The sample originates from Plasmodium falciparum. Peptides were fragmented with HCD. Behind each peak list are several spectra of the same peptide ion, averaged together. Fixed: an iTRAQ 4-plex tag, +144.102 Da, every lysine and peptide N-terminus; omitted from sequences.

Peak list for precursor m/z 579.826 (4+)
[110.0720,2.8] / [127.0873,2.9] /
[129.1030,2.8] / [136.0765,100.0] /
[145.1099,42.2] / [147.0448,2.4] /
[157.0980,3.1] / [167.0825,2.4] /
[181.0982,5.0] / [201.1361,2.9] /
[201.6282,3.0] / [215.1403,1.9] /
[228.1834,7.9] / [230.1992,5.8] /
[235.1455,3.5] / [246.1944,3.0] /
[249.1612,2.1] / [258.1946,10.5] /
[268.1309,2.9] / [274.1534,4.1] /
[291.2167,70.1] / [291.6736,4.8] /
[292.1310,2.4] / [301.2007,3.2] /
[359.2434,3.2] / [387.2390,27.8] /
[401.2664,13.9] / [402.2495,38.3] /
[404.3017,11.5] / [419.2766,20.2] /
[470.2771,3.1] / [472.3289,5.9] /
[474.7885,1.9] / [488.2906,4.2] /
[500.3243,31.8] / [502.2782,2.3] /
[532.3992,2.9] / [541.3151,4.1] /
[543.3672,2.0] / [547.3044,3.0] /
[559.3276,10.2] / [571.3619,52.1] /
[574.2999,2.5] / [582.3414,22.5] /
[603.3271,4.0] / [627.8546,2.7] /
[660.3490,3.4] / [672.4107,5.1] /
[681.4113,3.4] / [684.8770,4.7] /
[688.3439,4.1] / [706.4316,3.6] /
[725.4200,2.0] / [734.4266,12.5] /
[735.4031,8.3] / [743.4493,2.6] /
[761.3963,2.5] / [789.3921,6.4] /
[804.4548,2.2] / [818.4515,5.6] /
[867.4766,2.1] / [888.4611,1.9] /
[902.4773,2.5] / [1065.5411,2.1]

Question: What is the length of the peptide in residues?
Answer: Residue count: 16.

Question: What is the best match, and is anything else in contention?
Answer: IELAYLTNKDGEVYQK, 0.99

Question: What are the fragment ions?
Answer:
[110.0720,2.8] ? / [127.0873,2.9] ? /
[129.1030,2.8] ? / [136.0765,100.0] immonium Y /
[145.1099,42.2] intact tag / [147.0448,2.4] ? /
[157.0980,3.1] ? / [167.0825,2.4] ? /
[181.0982,5.0] ? / [201.1361,2.9] ? /
[201.6282,3.0] y2-NH3++ / [215.1403,1.9] internal-LT /
[228.1834,7.9] ? / [230.1992,5.8] a1+ /
[235.1455,3.5] ? / [246.1944,3.0] ? /
[249.1612,2.1] ? / [258.1946,10.5] b1+ /
[268.1309,2.9] ? / [274.1534,4.1] ? /
[291.2167,70.1] y1+ / [291.6736,4.8] y3++ /
[292.1310,2.4] internal-YQ / [301.2007,3.2] ? /
[359.2434,3.2] a2+ / [387.2390,27.8] b2+ /
[401.2664,13.9] y2-H2O+ / [402.2495,38.3] y2-NH3+ /
[404.3017,11.5] ? / [419.2766,20.2] y2+ /
[470.2771,3.1] ? / [472.3289,5.9] a3+ /
[474.7885,1.9] ? / [488.2906,4.2] ? /
[500.3243,31.8] b3+ / [502.2782,2.3] internal-NKD /
[532.3992,2.9] ? / [541.3151,4.1] ? /
[543.3672,2.0] a4+ / [547.3044,3.0] ? /
[559.3276,10.2] ? / [571.3619,52.1] b4+ /
[574.2999,2.5] internal-KDGE / [582.3414,22.5] y3+ /
[603.3271,4.0] internal-TNKD / [627.8546,2.7] y8++ /
[660.3490,3.4] ? / [672.4107,5.1] ? /
[681.4113,3.4] y4+ / [684.8770,4.7] y9++ /
[688.3439,4.1] ? / [706.4316,3.6] a5+ /
[725.4200,2.0] b10++ / [734.4266,12.5] b5+ /
[735.4031,8.3] y10++ / [743.4493,2.6] ? /
[761.3963,2.5] ? / [789.3921,6.4] ? /
[804.4548,2.2] ? / [818.4515,5.6] b12++ /
[867.4766,2.1] y6+ / [888.4611,1.9] ? /
[902.4773,2.5] ? / [1065.5411,2.1] ?